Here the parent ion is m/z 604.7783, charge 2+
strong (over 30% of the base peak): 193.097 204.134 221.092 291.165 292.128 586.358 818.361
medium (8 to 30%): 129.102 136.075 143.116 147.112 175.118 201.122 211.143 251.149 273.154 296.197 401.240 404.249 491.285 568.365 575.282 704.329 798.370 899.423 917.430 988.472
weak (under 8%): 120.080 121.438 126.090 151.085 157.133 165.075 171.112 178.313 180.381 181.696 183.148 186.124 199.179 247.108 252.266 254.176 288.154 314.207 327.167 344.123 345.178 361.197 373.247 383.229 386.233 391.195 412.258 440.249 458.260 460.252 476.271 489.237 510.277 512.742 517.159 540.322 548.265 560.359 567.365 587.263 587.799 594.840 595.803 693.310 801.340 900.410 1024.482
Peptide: GYAVNEDDVAR [99%]
Error: -4.0 ppm
Bonds covered: 7 of 10
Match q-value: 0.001
Organism: Homo sapiens
Neutral mass: 1207.542 Da
Marked peaks: 136.075 = imm Y, 175.118 = y1, 193.097 = a2, 221.092 = b2, 292.128 = b3, 391.195 = b4, 460.252 = y4, 575.282 = y5, 704.329 = y6, 801.340 = y7-NH3, 818.361 = y7, 899.423 = y8-H2O, 900.410 = y8-NH3, 917.430 = y8, 988.472 = y9

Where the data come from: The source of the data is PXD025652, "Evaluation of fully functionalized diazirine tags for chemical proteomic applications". Sample species: Homo sapiens. Photo-affinity labeling with fully functionalized diazirine tags was used to compare the proteins captured by different tags and probes in human cells. Labeled proteins were enriched on streptavidin and quantified by TMT 10-plex proteomics. The protease used was trypsin. Tandem mass spectra were obtained on Orbitrap Fusion Lumos by means of HCD fragmentation.